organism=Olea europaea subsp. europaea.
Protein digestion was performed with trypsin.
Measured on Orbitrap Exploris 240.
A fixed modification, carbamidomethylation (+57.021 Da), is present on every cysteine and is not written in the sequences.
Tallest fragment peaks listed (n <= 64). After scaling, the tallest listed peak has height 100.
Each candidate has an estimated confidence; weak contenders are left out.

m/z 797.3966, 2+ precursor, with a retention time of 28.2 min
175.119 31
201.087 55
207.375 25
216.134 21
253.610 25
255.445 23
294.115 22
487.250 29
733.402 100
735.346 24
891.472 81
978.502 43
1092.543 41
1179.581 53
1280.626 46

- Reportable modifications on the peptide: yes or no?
  No.

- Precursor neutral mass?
  With 1.00728 as the proton mass, (m/z − 1.00728) × 2 = 1592.779 Da.

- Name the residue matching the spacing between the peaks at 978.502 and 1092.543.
  That is a gap of 114.041, so it matches asparagine (N) (residue mass 114.043).

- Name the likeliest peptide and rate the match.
  1) AEITSNSPTSFGQVR - near certain

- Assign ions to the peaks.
  891.472 (y_8); 201.087 (b_2); 1179.581 (y_11); 1280.626 (y_12); 978.502 (y_9); 1092.543 (y_10); 175.119 (y_1)

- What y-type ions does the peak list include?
  y1, y8, y9, y10, y11 and y12.